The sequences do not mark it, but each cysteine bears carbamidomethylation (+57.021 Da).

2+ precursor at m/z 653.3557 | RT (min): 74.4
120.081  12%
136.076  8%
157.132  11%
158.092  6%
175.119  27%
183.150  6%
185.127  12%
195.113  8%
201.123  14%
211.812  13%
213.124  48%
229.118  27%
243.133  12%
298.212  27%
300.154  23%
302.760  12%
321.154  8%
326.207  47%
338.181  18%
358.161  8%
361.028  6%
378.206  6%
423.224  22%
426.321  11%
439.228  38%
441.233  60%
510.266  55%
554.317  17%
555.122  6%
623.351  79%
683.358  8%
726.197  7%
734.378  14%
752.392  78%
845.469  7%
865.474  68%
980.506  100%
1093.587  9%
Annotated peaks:
* 175.119 = y1 +R
* 338.181 = y2 +Y
* 439.228 = y3 +T
* 510.266 = y4 +A
* 623.351 = y5 +I
* 752.392 = y6 +E
* 865.474 = y7 +I
* 980.506 = y8 +D
* 1093.587 = y9 +L
* 213.124 = b2 +(fo)-LA
* 326.207 = b3 +L
* 441.233 = b4 +D
* 554.317 = b5 +I
* 683.358 = b6 +E
* 158.092 = y1-17
* 321.154 = y2-17
* 734.378 = y6-18
* 195.113 = b2-18
* 423.224 = b4-18
* 185.127 = a2
* 298.212 = a3
* 201.123 = int(LD-28)
* 229.118 = int(LD)
* 243.133 = int(IE)
* 300.154 = int(ALD)
* 358.161 = int(DIE)
* 136.076 = immonium Y
Ranking:
1) (fo)-LALDIEIATYR (45%)
2) (fo)-LALDLEIATYR (45%)
These differ only by I and L, which have the same mass.
Neutral mass: 1304.697 Da

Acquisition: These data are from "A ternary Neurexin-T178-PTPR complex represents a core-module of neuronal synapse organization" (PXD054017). The study's record names Mus musculus and Rattus norvegicus. The peptides come from proteins digested with trypsin.